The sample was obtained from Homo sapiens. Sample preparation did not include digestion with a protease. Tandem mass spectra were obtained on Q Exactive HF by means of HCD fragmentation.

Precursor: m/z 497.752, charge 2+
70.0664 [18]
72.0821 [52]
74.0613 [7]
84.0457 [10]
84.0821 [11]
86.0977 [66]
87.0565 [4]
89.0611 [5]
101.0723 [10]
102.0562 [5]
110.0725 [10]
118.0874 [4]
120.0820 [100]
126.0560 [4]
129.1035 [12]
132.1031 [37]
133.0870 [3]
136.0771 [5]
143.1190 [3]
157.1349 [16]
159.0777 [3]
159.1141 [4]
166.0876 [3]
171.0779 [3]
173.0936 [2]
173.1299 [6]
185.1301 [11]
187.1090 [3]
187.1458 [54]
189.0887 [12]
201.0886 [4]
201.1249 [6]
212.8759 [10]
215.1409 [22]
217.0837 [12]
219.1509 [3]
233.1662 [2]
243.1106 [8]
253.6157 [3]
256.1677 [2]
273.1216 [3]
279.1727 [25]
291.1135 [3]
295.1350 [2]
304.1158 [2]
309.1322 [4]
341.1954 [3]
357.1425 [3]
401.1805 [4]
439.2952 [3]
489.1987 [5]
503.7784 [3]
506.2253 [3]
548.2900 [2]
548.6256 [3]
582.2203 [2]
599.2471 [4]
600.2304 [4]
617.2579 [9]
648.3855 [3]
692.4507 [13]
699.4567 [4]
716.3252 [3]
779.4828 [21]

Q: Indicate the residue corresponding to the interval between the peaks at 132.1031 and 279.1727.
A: Delta = 147.0696; match: phenylalanine (F) (residue mass 147.0684).

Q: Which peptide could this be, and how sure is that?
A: SESANQVFL [0.99]

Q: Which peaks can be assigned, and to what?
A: 132.1031 -> y1; 279.1727 -> y2; 217.0837 -> b2; 304.1158 -> b3; 489.1987 -> b5; 617.2579 -> b6; 716.3252 -> b7; 357.1425 -> b4-H2O; 599.2471 -> b6-H2O; 600.2304 -> b6-NH3; 189.0887 -> a2; 159.0777 -> int(SA); 243.1106 -> int(NQ); 273.1216 -> int(SAN); 401.1805 -> int(SANQ); 72.0821 -> imm. V; 84.0457 -> imm. E-H2O; 86.0977 -> imm. L/I; 87.0565 -> imm. N; 101.0723 -> imm. Q; 102.0562 -> imm. E; 120.0820 -> imm. F

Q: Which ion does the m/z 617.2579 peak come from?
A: The signal at m/z 617.2579 is annotated b6: the first 6 residues (SESANQ), charge 1+.

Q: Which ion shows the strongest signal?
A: The ion observed at m/z 120.0820 is imm. F. It represents the immonium ion of phenylalanine.

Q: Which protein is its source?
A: Ribosomal protein S6 kinase beta-1 (RPS6KB1, P23443), residues 401 to 409.